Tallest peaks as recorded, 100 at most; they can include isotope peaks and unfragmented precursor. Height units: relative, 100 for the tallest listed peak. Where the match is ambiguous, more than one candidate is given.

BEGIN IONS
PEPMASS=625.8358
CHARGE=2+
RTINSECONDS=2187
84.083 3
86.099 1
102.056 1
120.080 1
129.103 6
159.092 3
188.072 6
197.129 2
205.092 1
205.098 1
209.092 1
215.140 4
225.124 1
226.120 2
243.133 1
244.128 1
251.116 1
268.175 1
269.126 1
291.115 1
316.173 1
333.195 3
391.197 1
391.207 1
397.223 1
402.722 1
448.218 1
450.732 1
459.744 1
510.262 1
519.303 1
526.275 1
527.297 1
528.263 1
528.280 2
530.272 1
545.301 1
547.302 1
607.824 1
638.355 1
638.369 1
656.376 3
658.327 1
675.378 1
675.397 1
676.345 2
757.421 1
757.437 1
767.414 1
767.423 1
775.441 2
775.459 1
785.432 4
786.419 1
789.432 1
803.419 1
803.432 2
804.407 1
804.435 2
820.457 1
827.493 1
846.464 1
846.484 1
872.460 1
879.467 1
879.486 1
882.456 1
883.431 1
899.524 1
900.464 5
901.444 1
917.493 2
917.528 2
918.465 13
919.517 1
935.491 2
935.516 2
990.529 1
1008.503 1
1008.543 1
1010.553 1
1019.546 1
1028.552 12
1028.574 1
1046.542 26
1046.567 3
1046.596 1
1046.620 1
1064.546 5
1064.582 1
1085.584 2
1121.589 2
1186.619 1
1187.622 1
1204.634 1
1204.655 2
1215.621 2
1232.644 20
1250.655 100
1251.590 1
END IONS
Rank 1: EIERKFDKW
Assignment confidence: 99%
Modified residues: none; Chemical formula: C58H87N15O16; Calculated mass: 1249.6455 Da; Mass error: +9.2 ppm; From protein: U4/U6 small nuclear ribonucleoprotein Prp31 (PRPF31, Q8WWY3)
Fragment annotation:
86.099	imm. L/I
102.056	a(1)
120.080	imm. F
159.092	imm. W
205.098	y(1)
215.140	a(2)
225.124	b(2)-H2O
243.133	b(2)
316.173	y(2)-NH3
333.195	y(2)
391.197	int. KFD
448.218	y(3)
450.732	b(7)-H2O^2
459.744	b(7)^2
510.262	b(4)-H2O
528.280	b(4)
547.302	int. RKFD
638.369	b(5)-H2O
656.376	b(5)
785.432	b(6)-H2O
786.419	b(6)-NH3
803.432	b(6)
804.435	b(6) M+1
879.486	y(6)
900.464	b(7)-H2O
901.444	b(7)-NH3
918.465	b(7)
990.529	y(7)-H2O
1008.543	y(7)
1028.552	b(8)-H2O
1046.567	b(8)
1121.589	y(8)
1250.655	parent

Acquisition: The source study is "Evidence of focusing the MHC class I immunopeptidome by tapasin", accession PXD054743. Taxon: Homo sapiens. The study asks whether the peptide-editing chaperone tapasin focuses the MHC class I peptide repertoire toward high-affinity ligands. MHC class I peptides were eluted from 721.220 cells engineered to express tapasin and one of three closely related allomorphs: HLA-B*44:02 (tapasin dependent), HLA-B*44:05 (tapasin independent) or HLA-B*44:05 W147A (tapasin dependent). The peptides of each line were fractionated into pools and analysed by mass spectrometry. Sample details: strain: LCL 721.220; material: B-lymphoblast cell line; genotype: HLA-B*44:02 with tapasin; extract: MHC class I immunoaffinity purified peptides, acid eluted; fraction: 7. Was there a digestion step? No, the peptides were measured without protease treatment. Instrument | TripleTOF 5600.